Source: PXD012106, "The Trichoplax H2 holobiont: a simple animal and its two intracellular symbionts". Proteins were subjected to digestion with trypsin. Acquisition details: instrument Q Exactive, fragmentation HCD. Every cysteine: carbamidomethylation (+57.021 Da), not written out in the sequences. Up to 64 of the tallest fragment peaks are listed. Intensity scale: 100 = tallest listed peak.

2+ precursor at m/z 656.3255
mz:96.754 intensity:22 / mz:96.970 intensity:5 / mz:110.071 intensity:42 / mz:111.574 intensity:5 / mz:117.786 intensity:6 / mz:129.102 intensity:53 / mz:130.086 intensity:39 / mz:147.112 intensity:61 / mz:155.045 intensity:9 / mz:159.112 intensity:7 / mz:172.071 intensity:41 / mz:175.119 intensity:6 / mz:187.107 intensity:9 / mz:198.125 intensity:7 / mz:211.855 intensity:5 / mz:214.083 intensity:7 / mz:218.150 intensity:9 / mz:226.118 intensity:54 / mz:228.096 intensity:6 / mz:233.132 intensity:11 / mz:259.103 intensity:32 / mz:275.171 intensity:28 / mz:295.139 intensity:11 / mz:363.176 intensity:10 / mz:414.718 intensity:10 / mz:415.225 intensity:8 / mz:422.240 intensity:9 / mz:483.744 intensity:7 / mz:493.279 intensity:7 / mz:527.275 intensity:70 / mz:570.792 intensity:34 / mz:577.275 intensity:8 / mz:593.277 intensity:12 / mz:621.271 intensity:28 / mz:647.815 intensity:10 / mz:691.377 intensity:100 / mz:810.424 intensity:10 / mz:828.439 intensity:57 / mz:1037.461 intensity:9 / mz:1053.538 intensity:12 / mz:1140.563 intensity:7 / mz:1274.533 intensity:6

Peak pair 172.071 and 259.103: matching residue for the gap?
A difference of 87.032 is observed; it matches serine (S), residue mass 87.032.

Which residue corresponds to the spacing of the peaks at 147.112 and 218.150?
The gap comes to 71.038. The residue that fits is alanine (A), residue mass 71.037.

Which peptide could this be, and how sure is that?
GNSPQHPTAFGAK
Assignment confidence: 0.99

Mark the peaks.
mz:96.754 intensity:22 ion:unknown / mz:96.970 intensity:5 ion:unknown / mz:110.071 intensity:42 ion:immonium H / mz:111.574 intensity:5 ion:unknown / mz:117.786 intensity:6 ion:unknown / mz:129.102 intensity:53 ion:y1-H2O / mz:130.086 intensity:39 ion:y1-NH3 / mz:147.112 intensity:61 ion:y1 / mz:155.045 intensity:9 ion:b2-NH3 / mz:159.112 intensity:7 ion:unknown / mz:172.071 intensity:41 ion:b2 / mz:175.119 intensity:6 ion:unknown / mz:187.107 intensity:9 ion:unknown / mz:198.125 intensity:7 ion:internal PQ-CO / mz:211.855 intensity:5 ion:unknown / mz:214.083 intensity:7 ion:unknown / mz:218.150 intensity:9 ion:y2 / mz:226.118 intensity:54 ion:internal PQ / mz:228.096 intensity:6 ion:unknown / mz:233.132 intensity:11 ion:unknown / mz:259.103 intensity:32 ion:b3 / mz:275.171 intensity:28 ion:y3 / mz:295.139 intensity:11 ion:unknown / mz:363.176 intensity:10 ion:internal PQH / mz:414.718 intensity:10 ion:y8^2+ / mz:415.225 intensity:8 ion:unknown / mz:422.240 intensity:9 ion:y4 / mz:483.744 intensity:7 ion:unknown / mz:493.279 intensity:7 ion:y5 / mz:527.275 intensity:70 ion:y10^2+ / mz:570.792 intensity:34 ion:y11^2+ / mz:577.275 intensity:8 ion:unknown / mz:593.277 intensity:12 ion:a6 / mz:621.271 intensity:28 ion:b6 / mz:647.815 intensity:10 ion:prec-NH3^2+ / mz:691.377 intensity:100 ion:y7 / mz:810.424 intensity:10 ion:y8-H2O / mz:828.439 intensity:57 ion:y8 / mz:1037.461 intensity:9 ion:b10 / mz:1053.538 intensity:12 ion:y10 / mz:1140.563 intensity:7 ion:y11 / mz:1274.533 intensity:6 ion:unknown

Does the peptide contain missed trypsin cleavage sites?
Missed cleavages: none.